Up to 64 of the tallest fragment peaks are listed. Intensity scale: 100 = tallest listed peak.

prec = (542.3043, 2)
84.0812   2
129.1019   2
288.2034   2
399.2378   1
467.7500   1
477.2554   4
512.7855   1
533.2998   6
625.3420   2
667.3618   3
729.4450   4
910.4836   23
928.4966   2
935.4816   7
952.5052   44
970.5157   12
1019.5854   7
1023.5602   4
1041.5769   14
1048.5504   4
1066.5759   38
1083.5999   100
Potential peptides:
1. GPAERRERL (confidence 99%)
Formula: C44H78N18O14 | Calculated mass: 1082.5945 Da | Explained intensity: 59% | Backbone bonds with an ion: 4 of 8 | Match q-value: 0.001 | Source protein: U4/U6 small nuclear ribonucleoprotein Prp4 (PRPF4, O43172) | Protein's organism: Homo sapiens | Neutral mass: 1082.594 Da | Order taken from the database: G1-E4
Identified fragments: 1083.5999 is precursor; 952.5052 is b8; 935.4816 is b8-NH3; 533.2998 is precursor-H2O 2+; 729.4450 is y5; 667.3618 is b6; 288.2034 is y2; 399.2378 is y3-H2O; 467.7500 is b8-H2O 2+

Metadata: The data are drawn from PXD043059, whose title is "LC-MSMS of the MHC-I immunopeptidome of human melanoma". Sampled organism(s): Homo sapiens. Experimental condition: extract: MHC class I immunoprecipitated peptides. The samples were not digested with a protease. Instrument used: orbitrap.